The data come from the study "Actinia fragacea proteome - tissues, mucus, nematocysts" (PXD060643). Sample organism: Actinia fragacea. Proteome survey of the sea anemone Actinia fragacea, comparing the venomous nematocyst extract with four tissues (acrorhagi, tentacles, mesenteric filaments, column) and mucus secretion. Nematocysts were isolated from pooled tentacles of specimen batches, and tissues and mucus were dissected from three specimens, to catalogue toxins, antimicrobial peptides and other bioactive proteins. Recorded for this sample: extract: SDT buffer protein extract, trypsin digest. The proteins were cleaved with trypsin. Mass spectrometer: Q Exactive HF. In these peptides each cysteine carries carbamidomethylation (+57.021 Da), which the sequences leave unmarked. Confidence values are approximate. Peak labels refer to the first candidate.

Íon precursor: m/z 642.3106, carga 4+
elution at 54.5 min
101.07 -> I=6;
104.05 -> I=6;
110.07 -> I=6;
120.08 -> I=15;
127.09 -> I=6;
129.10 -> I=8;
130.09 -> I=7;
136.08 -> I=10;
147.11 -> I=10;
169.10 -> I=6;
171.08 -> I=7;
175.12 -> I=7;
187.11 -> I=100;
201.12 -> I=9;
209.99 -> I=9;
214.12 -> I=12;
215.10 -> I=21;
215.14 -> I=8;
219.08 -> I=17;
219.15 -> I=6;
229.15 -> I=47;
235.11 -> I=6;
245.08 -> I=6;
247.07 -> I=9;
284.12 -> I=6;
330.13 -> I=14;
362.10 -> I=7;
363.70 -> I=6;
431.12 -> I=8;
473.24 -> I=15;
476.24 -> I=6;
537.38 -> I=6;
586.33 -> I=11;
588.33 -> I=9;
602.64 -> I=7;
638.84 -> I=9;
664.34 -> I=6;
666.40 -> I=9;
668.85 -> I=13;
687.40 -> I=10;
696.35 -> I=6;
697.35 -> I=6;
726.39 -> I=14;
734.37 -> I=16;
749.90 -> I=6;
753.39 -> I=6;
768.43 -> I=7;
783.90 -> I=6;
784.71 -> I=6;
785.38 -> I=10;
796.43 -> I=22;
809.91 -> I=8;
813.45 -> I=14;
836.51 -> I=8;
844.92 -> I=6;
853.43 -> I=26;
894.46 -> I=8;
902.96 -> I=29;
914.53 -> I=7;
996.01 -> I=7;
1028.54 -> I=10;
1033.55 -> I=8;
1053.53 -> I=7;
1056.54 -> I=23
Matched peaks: 187.11 (a2), 902.96 (y16++), 853.43 (y15++), 215.10 (b2), 219.08 (int(DM-CO)), 330.13 (b3), 726.39 (y6), 247.07 (int(DM)), 638.84 (y11++), 1033.55 (y9), 894.46 (y16-NH3++), 809.91 (y14++), 362.10 (int(DMD)), 175.12 (y1), 1053.53 (y19++), 996.01 (y18++), 104.05 (imm. M), 844.92 (y15-NH3++), 664.34 (y18+++), 363.70 (y6++), 476.24 (y4), 110.07 (imm. H), 784.71 (y21+++), 696.35 (y12++)
Call: DVDMDSVVSNLDKDGHLHIEATR
ID confidence: 0.99
Other possibilities: none found
Elemental formula: C106H172N32O40S
Intensity explained: 45%
Bonds covered: 13 of 22
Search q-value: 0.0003
From protein: Protein lethal(2)essential for life-like (LOC116299494, A0A6P8I5Z7)
Observed mass: 2565.213 Da
Order not fixed by the main ion series: D1-V2, S6-V7, N10-L11, K13-D14, G15-L17, H18-I19, E20-T22